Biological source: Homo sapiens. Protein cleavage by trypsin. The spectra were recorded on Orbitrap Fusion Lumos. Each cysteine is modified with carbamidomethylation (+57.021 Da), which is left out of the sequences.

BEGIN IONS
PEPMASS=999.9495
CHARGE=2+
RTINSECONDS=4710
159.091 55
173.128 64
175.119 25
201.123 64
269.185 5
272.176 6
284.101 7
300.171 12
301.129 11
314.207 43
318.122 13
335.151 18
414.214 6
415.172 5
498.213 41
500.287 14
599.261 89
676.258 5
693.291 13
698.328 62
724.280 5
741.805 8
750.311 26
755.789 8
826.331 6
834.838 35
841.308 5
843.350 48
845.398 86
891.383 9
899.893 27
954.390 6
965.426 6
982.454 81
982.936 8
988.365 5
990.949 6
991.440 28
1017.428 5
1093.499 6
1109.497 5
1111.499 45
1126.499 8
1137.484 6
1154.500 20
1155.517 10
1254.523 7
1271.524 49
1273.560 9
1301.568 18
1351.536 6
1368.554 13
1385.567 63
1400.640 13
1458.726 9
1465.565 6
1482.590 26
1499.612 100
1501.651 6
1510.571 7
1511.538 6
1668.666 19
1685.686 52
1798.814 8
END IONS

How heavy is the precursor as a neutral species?
Result 1997.884 Da; calc: (m/z − 1.00728) × 2.

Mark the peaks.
{"1499.612": "y11", "599.261": "y4", "845.398": "y6", "982.454": "y7", "201.123": "b2", "173.128": "a2", "1385.567": "y10", "698.328": "y5", "159.091": "imm W", "1685.686": "y12", "1271.524": "y9", "843.350": "y12²⁺", "1111.499": "y8", "314.207": "b3", "498.213": "y3", "834.838": "y12-NH3²⁺", "991.440": "p-NH3²⁺", "899.893": "y13²⁺", "750.311": "y11²⁺", "1482.590": "y11-NH3", "175.119": "y1", "1154.500": "b9", "1668.666": "y12-NH3", "335.151": "y2", "1301.568": "b10", "500.287": "b4", "1400.640": "b11", "318.122": "y2-NH3", "693.291": "y10²⁺", "1368.554": "y10-NH3", "300.171": "internal LW", "301.129": "internal WN", "891.383": "y13-NH3²⁺", "990.949": "p-H2O²⁺", "414.214": "internal LWN", "965.426": "y7-NH3", "1137.484": "b9-NH3", "272.176": "internal LW-CO", "415.172": "internal WNN"}

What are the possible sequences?
SLLWNNCEHFVTYCR
Confidence: very high
Close rivals: none

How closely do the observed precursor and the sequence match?
Calc. m/z 999.9511, error -1.6 ppm.